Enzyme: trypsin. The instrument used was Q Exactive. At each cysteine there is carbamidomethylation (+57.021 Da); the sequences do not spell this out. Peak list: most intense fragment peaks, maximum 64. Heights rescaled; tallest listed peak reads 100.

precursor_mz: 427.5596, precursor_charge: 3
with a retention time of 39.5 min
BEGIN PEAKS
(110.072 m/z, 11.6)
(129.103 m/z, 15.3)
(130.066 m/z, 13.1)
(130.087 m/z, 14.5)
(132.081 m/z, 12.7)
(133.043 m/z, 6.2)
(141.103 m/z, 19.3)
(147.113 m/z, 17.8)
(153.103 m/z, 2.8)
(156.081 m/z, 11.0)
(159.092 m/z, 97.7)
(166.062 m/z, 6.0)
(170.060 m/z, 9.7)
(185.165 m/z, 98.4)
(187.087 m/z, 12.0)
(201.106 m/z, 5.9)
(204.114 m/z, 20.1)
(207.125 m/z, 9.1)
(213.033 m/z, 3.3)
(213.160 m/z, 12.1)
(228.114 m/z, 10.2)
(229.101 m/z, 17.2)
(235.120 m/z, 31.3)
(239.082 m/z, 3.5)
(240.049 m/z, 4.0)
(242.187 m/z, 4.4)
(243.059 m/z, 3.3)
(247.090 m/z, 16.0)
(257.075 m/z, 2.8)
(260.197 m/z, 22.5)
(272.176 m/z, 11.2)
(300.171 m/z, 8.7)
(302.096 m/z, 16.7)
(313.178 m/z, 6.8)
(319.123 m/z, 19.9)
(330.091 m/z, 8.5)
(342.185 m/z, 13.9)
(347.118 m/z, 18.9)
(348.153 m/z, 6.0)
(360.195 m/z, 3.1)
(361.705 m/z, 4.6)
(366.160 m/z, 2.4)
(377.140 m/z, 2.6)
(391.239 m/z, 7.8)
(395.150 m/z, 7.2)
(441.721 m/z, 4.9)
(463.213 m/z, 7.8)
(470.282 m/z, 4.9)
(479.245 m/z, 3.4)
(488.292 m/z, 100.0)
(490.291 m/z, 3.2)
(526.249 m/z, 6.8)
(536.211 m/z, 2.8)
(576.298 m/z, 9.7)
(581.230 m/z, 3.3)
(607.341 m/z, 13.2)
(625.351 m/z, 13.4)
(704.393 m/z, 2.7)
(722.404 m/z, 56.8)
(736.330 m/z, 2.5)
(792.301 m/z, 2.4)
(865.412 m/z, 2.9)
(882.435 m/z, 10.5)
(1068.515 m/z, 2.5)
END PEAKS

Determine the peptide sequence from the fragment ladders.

The 3+ precursor at m/z 427.5596 corresponds to a neutral mass of 1279.657 Da.

y series, C-terminal end first, starting from the mass of water plus a proton (19.018):
y1 147.113: +128.095 = K
y2 260.197: +113.084 = L/I
y3 391.239: +131.042 = M
y4 488.292: +97.053 = P
y5 625.351: +137.059 = H
y6 722.404: +97.053 = P
y7 882.435: +160.031 = C(+57.02)
y8 1068.515: +186.080 = W
Going from the last y ion to the whole peptide (MH+): 212.15 = a gap that could be L/I + V

These singly charged ions give only part of the sequence: <gap 212.15>WCPHPMLK. L stands for leucine or isoleucine, which have the same mass.

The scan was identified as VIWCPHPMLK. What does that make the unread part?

VI weighs 212.152, for the gap of 212.15.
Peptide mass: 1279.657 Da (calculated).

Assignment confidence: secure, 99%
Fragment assignments: 147.113 (y1) | 260.197 (y2) | 391.239 (y3) | 488.292 (y4) | 625.351 (y5) | 313.178 (y5^2) | 722.404 (y6) | 361.705 (y6^2) | 882.435 (y7) | 441.721 (y7^2) | 1068.515 (y8) | 213.160 (b2) | 129.103 (y1-18) | 130.087 (y1-17) | 242.187 (y2-18) | 470.282 (y4-18) | 865.412 (y7-17) | 526.249 (y8-17^2) | 185.165 (a2) | 201.106 (int. PM-28) | 207.125 (int. PH-28) | 229.101 (int. PM) | 235.120 (int. PH) | 272.176 (int. IW-28) | 300.171 (int. IW) | 319.123 (int. WC-28) | 342.185 (int. PML) | 347.118 (int. WC) | 366.160 (int. HPM) | 395.150 (int. CPH) | 463.213 (int. PHPM) | 479.245 (int. HPML) | 576.298 (int. PHPML) | 581.230 (int. WCPH) | 110.072 (Imm-H) | 133.043 (Imm-C(cam)) | 159.092 (Imm-W)